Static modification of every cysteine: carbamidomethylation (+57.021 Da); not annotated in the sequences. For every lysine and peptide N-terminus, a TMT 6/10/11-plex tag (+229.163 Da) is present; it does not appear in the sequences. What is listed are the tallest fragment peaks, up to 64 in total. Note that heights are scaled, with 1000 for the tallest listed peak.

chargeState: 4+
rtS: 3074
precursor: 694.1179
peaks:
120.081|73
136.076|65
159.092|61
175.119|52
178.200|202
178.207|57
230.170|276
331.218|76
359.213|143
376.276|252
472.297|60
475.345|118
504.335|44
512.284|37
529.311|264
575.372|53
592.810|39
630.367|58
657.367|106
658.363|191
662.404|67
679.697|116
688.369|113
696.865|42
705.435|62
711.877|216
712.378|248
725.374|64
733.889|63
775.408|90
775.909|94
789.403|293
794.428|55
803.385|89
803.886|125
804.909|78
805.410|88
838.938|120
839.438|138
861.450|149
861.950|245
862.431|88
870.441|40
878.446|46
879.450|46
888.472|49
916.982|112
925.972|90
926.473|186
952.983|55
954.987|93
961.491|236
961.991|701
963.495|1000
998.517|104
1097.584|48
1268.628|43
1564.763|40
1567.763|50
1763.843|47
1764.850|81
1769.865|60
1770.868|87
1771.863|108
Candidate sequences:
1. LYERLEEETGQVVGFHQPGSIR	90%
Mods: only the fixed ones
Elemental formula: C120[13C]4H194N33[15N]O38
Theoretical neutral mass: 2772.4398 Da
Matched intensity: 24%
Backbone bonds with an ion: 10 of 21
Source protein: Dimethylglycine dehydrogenase, mitochondrial (Dmgdh, Q9DBT9)
Residues: 108-129
Protein's organism: Mus musculus
Residues whose order the peaks leave open: L1-T9, P18-I21
Peak annotations:
mz,ion
175.119,y1
529.311,y5
657.367,y6
794.428,y7
998.517,y9
1097.584,y10
696.865,b9++
725.374,b10++
789.403,b11++
838.938,b12++
888.472,b13++
916.982,b14++
512.284,y5-NH3
862.431,y16-NH3++
120.081,immonium F
136.076,immonium Y
230.170,intact tag
839.438,b12++ 13C

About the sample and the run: Taxon: Mus musculus. The sample: run type: fraction series; material: liver; genotype: Hlcs floxed; time: 24 h fasted; tmt mix: eGFP-injected control and iCre-injected Hlcs liver knockout; fraction: 1. The protease here was trypsin. The instrument in this experiment was Orbitrap Fusion Lumos; ions were fragmented by HCD.